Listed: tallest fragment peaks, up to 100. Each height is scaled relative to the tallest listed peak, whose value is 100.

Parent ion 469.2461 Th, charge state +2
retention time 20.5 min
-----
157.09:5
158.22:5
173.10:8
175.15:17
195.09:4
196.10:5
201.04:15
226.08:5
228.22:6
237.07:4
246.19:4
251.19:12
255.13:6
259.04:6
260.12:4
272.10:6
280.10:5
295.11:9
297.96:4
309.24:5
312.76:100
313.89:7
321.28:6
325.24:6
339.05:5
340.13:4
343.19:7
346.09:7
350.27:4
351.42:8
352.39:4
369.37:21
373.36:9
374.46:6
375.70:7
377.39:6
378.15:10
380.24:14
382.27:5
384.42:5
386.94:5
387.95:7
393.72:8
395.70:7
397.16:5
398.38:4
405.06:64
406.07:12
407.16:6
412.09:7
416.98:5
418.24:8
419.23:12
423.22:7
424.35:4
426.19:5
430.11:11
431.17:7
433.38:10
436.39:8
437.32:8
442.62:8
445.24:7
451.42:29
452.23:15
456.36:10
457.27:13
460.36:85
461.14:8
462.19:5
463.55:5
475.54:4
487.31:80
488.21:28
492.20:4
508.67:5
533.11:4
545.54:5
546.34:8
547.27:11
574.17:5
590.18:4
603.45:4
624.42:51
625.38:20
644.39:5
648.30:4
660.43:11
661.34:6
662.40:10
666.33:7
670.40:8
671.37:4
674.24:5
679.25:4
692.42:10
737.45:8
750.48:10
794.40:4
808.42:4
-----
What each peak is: 173.10 is a2, 175.15 is y1, 201.04 is b2, 312.76 is y6++, 343.19 is y3, 369.37 is y7++, 405.06 is y8++, 430.11 is y4, 433.38 is b4-H2O, 451.42 is b4, 460.36 is precursor-H2O++, 487.31 is y5, 488.21 is y5 isotope, 624.42 is y6, 625.38 is y6 isotope, 648.30 is b7-H2O, 666.33 is b7, 737.45 is y7, 808.42 is y8
Best candidate: EAIHGSAPR
Posterior probability: 0.99
PTMs: none | Formula: C39H64N14O13 | Precursor mass error: -0.1 ppm | Backbone bonds with an ion: 8 of 8 | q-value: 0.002 | Peptide ends: one end was not made by the enzyme | Order taken from the database: none

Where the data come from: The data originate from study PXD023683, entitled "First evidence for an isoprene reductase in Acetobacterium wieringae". Recorded for this sample: organism: enrichment culture (Acetobacterium wieringae and Comamonas sp.); material: cells; medium: H2/bicarbonate minimal medium; treatment: isoprene; time: 10 days. The proteins were cleaved with trypsin. Setup: Orbitrap Fusion Lumos, HCD. Fragments were measured at unit resolution, so match them within 0.5 m/z.